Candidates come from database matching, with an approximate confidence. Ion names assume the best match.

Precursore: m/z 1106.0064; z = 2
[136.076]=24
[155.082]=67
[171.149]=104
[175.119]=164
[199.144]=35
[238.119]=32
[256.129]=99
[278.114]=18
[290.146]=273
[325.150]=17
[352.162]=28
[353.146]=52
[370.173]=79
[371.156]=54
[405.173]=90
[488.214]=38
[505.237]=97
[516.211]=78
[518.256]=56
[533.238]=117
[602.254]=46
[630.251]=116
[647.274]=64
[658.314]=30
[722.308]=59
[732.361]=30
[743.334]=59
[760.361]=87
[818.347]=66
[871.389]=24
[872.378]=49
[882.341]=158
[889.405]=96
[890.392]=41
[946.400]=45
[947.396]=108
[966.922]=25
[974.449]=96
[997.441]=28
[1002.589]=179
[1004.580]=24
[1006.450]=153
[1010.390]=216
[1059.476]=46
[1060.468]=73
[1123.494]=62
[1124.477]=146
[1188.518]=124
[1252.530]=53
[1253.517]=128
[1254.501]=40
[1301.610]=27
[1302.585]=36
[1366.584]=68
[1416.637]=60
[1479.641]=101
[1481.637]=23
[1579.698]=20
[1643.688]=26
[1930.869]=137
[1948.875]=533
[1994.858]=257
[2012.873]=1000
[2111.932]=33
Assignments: y1 = 175.119; y2 = 290.146; y3 = 405.173; y4 = 518.256; y6 = 722.308; y7 = 882.341; y8 = 1010.390; y9 = 1123.494; y10 = 1252.530; y12 = 1479.641; y17 = 2012.873; y18 = 2111.932; b2 = 199.144; b7 = 732.361; y5-H2O = 647.274; y6-CH4SO = 658.314; y7-CH4SO = 818.347; y8-CH4SO = 946.400; y11-CH4SO = 1301.610; y17-CH4SO = 1948.875; y17-H2O = 1994.858; a2 = 171.149; internal PG = 155.082; internal PGT-H2O = 238.119; internal PGT = 256.129; internal YN = 278.114; internal PGTN(+0.98) = 371.156; imm(Y) = 136.076
Top hit: VVPGTN(+0.98)YNLEIQC(+57.02)GM(+15.99)IDDR
P(correct): 0.75
Close rivals: VVPGTNYNLEIQ(+0.98)C(+57.02)GM(+15.99)IDDR, 0.05
Positional isomers that this scan does not fully resolve.
Observed mass: 2209.998 Da

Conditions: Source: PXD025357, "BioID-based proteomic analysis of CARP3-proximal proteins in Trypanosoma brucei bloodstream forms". Sampled organism(s): Trypanosoma brucei. Recorded for this sample: material: cells; time: bloodstream form. For digestion, trypsin was used. The experiment used Q Exactive as its mass spectrometer. Fragment peaks have been charge-reduced to 1+ wherever their charge could be determined.